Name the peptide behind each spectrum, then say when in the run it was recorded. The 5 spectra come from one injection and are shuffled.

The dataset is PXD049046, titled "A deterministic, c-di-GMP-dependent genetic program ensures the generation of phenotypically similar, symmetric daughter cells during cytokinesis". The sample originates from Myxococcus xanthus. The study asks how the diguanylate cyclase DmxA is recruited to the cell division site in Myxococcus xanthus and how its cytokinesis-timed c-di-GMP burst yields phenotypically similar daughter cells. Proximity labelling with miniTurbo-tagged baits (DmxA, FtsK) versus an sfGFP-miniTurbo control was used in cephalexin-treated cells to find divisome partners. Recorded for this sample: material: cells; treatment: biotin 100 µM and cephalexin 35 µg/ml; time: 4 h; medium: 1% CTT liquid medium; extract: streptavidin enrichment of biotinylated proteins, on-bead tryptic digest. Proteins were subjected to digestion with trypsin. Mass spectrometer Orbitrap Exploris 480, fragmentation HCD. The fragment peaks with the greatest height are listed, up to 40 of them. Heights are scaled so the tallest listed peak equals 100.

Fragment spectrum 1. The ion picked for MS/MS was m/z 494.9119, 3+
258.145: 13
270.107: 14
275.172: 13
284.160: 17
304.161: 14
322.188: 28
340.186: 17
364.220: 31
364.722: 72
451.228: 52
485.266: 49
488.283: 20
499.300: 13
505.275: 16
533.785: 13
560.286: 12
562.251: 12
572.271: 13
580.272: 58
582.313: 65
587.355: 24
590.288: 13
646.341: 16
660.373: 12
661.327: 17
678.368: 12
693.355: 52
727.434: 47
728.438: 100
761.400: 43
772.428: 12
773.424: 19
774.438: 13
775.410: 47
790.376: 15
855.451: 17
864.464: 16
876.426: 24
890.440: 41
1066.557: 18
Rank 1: AFKENAELEFER
ID confidence: 99%
Interpreted peaks:
m/z 304.161: y2
m/z 451.228: y3
m/z 562.251: y4-H2O
m/z 572.271: b5-H2O
m/z 580.272: y4
m/z 590.288: b5
m/z 661.327: b6
m/z 693.355: y5
m/z 790.376: b7
Recorded at 18.8 min

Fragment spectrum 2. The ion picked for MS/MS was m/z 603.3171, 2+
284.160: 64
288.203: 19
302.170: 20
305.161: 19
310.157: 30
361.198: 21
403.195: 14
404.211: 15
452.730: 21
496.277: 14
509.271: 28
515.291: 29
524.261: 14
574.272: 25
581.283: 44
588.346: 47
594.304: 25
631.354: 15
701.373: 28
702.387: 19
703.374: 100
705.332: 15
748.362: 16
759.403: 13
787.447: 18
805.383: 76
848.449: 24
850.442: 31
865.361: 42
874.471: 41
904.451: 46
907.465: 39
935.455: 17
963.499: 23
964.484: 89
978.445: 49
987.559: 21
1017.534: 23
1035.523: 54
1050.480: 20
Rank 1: GLAGGFN[Deamidated]SNVIR
ID confidence: 98%
Interpreted peaks:
m/z 288.203: y2
m/z 588.346: y5
m/z 703.374: y6
m/z 850.442: y7
m/z 907.465: y8
m/z 964.484: y9
m/z 1035.523: y10
Recorded at 20.6 min

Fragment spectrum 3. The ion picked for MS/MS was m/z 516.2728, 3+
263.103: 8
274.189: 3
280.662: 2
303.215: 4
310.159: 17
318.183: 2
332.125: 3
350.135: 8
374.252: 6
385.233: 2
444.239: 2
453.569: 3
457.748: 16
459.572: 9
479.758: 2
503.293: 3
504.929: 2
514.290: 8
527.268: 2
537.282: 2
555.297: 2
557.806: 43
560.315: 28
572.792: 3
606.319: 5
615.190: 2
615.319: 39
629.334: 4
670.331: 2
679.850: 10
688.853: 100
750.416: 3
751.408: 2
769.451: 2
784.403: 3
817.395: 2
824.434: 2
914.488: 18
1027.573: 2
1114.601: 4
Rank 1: GIFDSIK[Biotin]GEAKR
ID confidence: 90%
Interpreted peaks:
m/z 263.103: int. FD
m/z 280.662: y5++
m/z 303.215: y2
m/z 318.183: b3
m/z 332.125: int. FDS-H2O
m/z 350.135: int. FDS
m/z 374.252: y3
m/z 457.748: y6++
m/z 459.572: y10+++
m/z 503.293: y4
m/z 514.290: y7++
m/z 537.282: int. SIK[Biotin]-H2O
m/z 555.297: int. SIK[Biotin]
m/z 557.806: y8++
m/z 560.315: y5
m/z 606.319: y9-H2O++
m/z 615.319: y9++
m/z 679.850: y10-H2O++
m/z 688.853: y10++
m/z 914.488: y6
m/z 1027.573: y7
m/z 1114.601: y8
Recorded at 27.5 min

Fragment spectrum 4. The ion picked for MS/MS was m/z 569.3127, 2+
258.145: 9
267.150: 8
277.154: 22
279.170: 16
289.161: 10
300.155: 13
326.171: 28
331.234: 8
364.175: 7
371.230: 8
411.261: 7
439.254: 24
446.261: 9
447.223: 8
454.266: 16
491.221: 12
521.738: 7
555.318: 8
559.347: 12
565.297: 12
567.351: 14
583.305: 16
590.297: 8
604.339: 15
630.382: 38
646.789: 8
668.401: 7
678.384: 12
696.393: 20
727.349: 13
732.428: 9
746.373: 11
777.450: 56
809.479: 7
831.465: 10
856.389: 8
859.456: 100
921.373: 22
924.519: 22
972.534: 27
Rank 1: YLEKPDLLF
ID confidence: 99%
Interpreted peaks:
m/z 277.154: b2
m/z 279.170: y2
m/z 326.171: int. PDL
m/z 371.230: int. LEK
m/z 439.254: int. PDLL
m/z 454.266: int. KPDL
m/z 604.339: y5
m/z 732.428: y6
m/z 746.373: b6
m/z 831.465: a7
m/z 859.456: b7
m/z 972.534: b8
Recorded at 29.5 min

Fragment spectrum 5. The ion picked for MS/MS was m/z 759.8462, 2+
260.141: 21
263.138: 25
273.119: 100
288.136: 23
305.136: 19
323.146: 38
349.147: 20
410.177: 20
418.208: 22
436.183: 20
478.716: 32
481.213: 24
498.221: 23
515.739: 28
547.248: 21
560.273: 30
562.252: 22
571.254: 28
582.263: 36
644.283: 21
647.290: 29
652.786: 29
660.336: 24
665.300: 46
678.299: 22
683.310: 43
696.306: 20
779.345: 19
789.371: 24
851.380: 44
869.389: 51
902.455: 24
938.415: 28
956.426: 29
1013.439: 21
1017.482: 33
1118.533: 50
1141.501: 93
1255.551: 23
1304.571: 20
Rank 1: SGGAQTDLELEGEGR
ID confidence: 90%
Interpreted peaks:
m/z 273.119: b4
m/z 418.208: y4
m/z 547.248: y5
m/z 660.336: y6
m/z 789.371: y7
m/z 902.455: y8
m/z 1017.482: y9
m/z 1118.533: y10
m/z 1141.501: b12-NH3
Recorded at 14.9 min